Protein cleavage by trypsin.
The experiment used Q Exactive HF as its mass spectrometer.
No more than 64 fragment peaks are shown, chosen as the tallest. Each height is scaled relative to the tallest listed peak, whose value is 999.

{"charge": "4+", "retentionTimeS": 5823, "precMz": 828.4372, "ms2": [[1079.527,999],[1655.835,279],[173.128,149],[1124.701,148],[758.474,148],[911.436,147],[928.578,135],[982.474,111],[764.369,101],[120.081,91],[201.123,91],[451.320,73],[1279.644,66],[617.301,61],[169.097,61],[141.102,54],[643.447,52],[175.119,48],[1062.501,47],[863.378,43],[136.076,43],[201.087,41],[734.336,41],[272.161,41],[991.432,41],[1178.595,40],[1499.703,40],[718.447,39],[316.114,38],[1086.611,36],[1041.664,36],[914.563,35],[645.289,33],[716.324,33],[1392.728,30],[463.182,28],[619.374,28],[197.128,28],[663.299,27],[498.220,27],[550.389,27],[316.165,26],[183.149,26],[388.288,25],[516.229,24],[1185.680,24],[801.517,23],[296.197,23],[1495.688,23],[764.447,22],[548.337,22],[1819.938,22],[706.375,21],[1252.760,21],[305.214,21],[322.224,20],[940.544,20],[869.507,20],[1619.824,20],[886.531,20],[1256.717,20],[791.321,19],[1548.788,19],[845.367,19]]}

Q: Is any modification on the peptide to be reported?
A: Yes. On the peptide: a TMTpro tag on K12.

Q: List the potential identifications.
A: SLAEDFAEQPIK[+304.2071]DAVITVPAFFNQAER
ID confidence: almost certain, 99%

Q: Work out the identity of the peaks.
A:
ion	m/z
y9	1079.527
a2	173.128
int PIK[+304.2071]D	758.474
y7	911.436
int PIK[+304.2071]DAV	928.578
y8	982.474
y6	764.369
immonium F	120.081
b2	201.123
y11	1279.644
y5	617.301
int PA	169.097
int PA-CO	141.102
int PIK[+304.2071]	643.447
y1	175.119
y9-NH3	1062.501
b8	863.378
int AE	201.087
b7	734.336
b3	272.161
b9	991.432
y10	1178.595
int K[+304.2071]DAV	718.447
int AED	316.114
b6-H2O	645.289
b7-H2O	716.324
y12	1392.728
int AEDF	463.182
int K[+304.2071]DA	619.374
int VP	197.128
b6	663.299
b5-H2O	498.220
int PAF	316.165
b5	516.229
int K[+304.2071]D	548.337
b14	1819.938
cleaved tag	305.214
b8-H2O	845.367

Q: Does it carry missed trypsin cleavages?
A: Yes: after K12 (1 in all).

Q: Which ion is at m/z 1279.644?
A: It is y11 at m/z 1279.644: the last 11 residues (TVPAFFNQAER), charge 1+.